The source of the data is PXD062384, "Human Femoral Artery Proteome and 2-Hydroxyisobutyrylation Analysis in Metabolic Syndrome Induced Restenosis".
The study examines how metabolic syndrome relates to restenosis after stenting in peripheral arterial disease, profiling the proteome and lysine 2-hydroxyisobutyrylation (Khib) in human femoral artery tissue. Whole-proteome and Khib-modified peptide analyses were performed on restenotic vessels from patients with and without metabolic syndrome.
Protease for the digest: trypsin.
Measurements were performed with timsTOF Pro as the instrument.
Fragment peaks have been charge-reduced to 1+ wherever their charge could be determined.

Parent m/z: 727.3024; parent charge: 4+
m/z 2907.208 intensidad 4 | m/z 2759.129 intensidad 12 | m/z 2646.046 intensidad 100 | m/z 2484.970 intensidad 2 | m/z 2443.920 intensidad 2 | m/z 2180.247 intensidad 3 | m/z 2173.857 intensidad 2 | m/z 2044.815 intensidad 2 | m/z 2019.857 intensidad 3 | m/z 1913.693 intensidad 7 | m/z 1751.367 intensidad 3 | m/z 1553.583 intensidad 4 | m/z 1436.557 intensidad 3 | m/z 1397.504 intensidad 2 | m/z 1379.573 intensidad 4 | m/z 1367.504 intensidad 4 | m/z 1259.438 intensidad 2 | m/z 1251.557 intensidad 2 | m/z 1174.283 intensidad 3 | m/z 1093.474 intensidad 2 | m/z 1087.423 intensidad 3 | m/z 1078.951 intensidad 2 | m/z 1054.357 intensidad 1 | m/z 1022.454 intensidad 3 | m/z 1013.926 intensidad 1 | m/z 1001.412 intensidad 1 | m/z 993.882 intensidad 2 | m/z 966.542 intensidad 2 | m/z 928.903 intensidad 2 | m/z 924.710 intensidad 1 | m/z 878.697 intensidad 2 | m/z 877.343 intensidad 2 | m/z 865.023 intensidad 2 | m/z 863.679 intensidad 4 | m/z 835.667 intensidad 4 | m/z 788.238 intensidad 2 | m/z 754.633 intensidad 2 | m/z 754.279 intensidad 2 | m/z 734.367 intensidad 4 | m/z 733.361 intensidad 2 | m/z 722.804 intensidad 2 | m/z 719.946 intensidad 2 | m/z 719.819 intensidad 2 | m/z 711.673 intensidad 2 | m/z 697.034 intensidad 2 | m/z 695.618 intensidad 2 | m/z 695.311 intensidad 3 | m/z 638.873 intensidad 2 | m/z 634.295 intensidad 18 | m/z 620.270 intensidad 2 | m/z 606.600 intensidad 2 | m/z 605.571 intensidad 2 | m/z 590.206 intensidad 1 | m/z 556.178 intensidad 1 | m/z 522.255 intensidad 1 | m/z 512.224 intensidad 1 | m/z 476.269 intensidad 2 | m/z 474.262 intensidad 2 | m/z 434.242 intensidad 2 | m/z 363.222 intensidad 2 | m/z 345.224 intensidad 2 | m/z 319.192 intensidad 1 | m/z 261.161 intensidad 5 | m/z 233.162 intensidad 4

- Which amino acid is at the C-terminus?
  Arginine, symbol R.

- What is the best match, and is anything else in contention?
  #1 FLGSGEC(cam)HC(cam)HEGFHGTAC(cam)EVC(cam)ELGR [almost certain]

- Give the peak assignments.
  y23 2646.046; y5 634.295; y24 2759.129; b2 261.161; a2 233.162; y22³⁺ 863.679; y8 1022.454; b19²⁺ 1087.423; y3 345.224; y11 1251.557; b19 2173.857; y21-NH3 2484.970; y16³⁺ 620.270; y4 474.262; b18 2044.815; y6 733.361; precursor-H2O⁴⁺ 722.804; y9 1093.474; y17-NH3²⁺ 1001.412